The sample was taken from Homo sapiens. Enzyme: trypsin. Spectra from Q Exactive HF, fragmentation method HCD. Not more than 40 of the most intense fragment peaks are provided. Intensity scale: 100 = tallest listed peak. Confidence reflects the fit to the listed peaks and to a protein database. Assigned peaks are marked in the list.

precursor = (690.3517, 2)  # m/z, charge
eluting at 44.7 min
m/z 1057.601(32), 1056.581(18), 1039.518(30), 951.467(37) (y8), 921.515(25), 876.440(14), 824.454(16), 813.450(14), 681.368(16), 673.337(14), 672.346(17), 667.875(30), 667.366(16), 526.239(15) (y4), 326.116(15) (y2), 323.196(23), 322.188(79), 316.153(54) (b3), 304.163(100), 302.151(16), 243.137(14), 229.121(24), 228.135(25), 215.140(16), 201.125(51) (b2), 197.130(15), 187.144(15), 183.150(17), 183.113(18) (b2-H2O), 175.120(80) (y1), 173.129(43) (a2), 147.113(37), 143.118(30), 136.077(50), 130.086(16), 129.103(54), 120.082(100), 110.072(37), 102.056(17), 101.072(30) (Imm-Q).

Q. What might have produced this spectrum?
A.
* SIDLPIQSSLC(triox)R	90%

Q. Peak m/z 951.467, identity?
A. m/z: 951.467 | Ion: y8 | Description: the last 8 residues (PIQSSLCR), charge 1+

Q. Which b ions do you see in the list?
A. b2 and b3.